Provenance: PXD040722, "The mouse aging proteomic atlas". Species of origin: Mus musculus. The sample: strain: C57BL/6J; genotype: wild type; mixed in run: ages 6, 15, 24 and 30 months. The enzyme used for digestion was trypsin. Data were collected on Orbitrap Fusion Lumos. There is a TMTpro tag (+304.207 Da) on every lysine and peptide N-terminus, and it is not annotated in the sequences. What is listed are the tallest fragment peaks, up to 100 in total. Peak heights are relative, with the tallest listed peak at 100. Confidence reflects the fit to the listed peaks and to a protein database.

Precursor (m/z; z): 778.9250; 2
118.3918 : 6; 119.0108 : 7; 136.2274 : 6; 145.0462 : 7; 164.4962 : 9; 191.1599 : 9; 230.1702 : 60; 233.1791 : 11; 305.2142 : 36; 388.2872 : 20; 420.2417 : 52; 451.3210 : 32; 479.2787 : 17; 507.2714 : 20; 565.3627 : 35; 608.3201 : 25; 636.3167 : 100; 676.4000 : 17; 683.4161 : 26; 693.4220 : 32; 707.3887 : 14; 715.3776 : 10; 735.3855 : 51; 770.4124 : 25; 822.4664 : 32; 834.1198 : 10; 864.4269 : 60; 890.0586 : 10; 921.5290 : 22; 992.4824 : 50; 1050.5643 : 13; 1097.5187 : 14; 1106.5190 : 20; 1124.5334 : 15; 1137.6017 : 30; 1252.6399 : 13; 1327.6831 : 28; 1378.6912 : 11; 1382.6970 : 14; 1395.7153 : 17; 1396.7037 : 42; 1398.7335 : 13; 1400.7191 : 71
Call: DSEVEQNK
How sure: very strong
Other contenders: nothing close
Bond coverage: 7 of 7; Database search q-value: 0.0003; Protein: Dystrobrevin alpha (Dtna, Q9D2N4); Order not fixed by the main ion series: none
Ions assigned: 305.2142 whole tag, 420.2417 b1, 451.3210 y1, 479.2787 a2, 507.2714 b2, 565.3627 y2, 608.3201 a3, 636.3167 b3, 676.4000 y3-NH3, 693.4220 y3, 707.3887 a4, 735.3855 b4, 770.4124 p-NH3(2+), 822.4664 y4, 864.4269 b5, 921.5290 y5, 992.4824 b6, 1050.5643 y6, 1106.5190 b7, 1137.6017 y7